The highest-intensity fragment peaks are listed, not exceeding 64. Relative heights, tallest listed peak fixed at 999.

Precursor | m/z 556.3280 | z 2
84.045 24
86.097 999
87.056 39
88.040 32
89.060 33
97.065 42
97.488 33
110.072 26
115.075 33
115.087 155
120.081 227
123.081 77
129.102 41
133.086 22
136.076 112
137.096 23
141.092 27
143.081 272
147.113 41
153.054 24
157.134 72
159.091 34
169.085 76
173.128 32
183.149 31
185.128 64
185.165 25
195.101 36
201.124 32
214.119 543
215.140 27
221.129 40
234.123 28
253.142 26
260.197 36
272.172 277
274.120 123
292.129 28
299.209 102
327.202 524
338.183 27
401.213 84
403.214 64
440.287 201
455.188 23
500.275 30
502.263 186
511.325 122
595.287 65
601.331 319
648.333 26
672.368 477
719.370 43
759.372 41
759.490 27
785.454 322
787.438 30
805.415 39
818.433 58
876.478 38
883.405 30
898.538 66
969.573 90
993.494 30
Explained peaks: y2 +PR at 272.17; y3 +E at 401.21; y4 +T at 502.26; y5 +V at 601.33; y6 +A at 672.37; y7 +L at 785.45; y8 +L at 898.54; y9 +A at 969.57; b1 +[+43.0058]-V at 143.08; b2 +A at 214.12; b3 +L at 327.20; b4 +L at 440.29; b5 +A at 511.33; a1 at 115.09; a3 at 299.21; internal AL-CO at 157.13; internal VT-CO at 173.13; internal AL at 185.13; internal VT at 201.12; imm. E-H2O at 84.05; imm. L/I at 86.10
Best match: [+43.0058]-VALLAVTEPR
Estimated confidence: 0.99
Alternative assignments: n/a
Modifications: carbamylation on the N-terminus
Chemical formula: C49H86N14O15
Error: +1.6 ppm
Matched intensity: 72%
Backbone bonds with an ion: 8 of 9
Species: Homo sapiens
Measured neutral mass: 1110.641 Da

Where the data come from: organism=Homo sapiens. The protease used was trypsin. Tandem mass spectra were obtained by HCD.